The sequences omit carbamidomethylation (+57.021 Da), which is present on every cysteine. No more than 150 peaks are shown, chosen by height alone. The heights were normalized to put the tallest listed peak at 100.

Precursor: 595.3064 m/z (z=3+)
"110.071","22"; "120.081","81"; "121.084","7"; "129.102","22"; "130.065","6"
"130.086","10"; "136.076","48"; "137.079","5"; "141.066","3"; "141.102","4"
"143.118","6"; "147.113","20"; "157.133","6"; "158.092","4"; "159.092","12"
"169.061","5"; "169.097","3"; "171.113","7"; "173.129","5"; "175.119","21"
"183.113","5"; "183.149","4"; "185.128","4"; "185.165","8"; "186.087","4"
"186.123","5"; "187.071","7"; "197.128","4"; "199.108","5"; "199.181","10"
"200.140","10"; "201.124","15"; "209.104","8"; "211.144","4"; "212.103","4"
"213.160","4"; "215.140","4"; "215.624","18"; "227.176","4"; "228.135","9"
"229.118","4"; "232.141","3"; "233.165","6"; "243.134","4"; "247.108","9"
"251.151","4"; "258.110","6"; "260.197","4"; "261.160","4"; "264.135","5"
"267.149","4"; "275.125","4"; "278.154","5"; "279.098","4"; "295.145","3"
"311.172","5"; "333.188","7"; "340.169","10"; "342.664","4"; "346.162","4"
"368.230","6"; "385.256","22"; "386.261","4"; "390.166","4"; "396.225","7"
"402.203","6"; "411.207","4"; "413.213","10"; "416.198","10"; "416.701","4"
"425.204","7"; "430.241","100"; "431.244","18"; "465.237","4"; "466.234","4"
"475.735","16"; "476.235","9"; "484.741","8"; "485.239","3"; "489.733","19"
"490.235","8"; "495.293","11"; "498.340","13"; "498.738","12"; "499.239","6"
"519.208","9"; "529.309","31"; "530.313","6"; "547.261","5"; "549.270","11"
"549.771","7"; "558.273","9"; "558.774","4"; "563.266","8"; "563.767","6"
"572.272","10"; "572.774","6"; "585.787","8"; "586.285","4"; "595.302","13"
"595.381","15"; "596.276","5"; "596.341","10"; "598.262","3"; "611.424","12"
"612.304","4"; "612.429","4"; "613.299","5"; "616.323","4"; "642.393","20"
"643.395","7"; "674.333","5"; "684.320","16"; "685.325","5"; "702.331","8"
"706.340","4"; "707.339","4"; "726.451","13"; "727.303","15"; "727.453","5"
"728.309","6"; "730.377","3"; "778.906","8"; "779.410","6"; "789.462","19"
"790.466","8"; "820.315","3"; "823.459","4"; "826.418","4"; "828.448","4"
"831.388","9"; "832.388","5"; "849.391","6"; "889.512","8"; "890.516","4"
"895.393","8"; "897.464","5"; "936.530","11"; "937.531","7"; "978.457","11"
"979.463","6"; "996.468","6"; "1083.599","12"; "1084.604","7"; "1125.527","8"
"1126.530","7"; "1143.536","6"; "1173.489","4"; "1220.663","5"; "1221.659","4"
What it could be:
1) AHPYEEPAYDLIPLR: 99%
Mods: none
Elemental formula: C83H122N20O24
Share of listed intensity explained: 22%
Species: Dehalobacter restrictus
Stretches of unproven order: A1-H2, P3-E5, P7-A8, P13-L14
Labelled peaks: 110.071: imm(H); 136.076: imm(Y); 137.079: imm(Y) isotope; 158.092: y1-17; 175.119: y1; 209.104: b2; 368.230: y3-17; 385.256: y3; 386.261: y3 isotope; 390.166: int. PYE; 498.340: y4; 519.208: int. PYEE; 529.309: y9^2+; 595.302: precursor^3+; 598.262: b5; 611.424: y5; 612.429: y5 isotope; 726.451: y6; 727.303: b6; 727.453: y6 isotope; 728.309: b6 isotope; 889.512: y7; 890.516: y7 isotope; 895.393: b8; 1173.489: b10

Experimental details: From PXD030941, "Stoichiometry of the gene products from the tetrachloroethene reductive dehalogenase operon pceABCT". Species sampled: Dehalobacter restrictus. Protease: trypsin. For these measurements the instrument was Orbitrap Exploris 480 and fragmentation was done by HCD.